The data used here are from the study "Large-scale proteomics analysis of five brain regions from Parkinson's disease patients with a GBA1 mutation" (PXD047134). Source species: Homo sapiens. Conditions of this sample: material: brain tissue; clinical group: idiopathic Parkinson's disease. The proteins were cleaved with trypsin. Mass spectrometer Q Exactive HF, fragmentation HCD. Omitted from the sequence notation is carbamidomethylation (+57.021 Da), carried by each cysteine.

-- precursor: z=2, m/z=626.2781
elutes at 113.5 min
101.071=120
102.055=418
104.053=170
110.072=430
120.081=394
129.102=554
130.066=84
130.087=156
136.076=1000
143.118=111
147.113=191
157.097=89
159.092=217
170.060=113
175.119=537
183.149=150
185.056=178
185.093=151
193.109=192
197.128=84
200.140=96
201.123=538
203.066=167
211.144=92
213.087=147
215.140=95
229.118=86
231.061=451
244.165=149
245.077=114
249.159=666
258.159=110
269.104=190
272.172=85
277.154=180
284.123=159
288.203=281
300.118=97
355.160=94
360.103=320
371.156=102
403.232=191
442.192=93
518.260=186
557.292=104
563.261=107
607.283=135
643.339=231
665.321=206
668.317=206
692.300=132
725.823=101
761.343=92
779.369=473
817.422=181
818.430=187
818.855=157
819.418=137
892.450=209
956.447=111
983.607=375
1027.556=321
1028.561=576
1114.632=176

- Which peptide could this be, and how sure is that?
  DDELNFDLDR
Probability correct: 99%

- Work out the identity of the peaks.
  102.055 is imm E; 120.081 is imm F; 175.119 is y1; 203.066 is a2; 231.061 is b2; 360.103 is b3; 403.232 is y3; 518.260 is y4; 665.321 is y5; 779.369 is y6; 892.450 is y7

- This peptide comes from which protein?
  E3 ubiquitin-protein ligase MGRN1 (MGRN1, O60291), residues 185 to 194.

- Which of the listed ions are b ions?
  b2 and b3.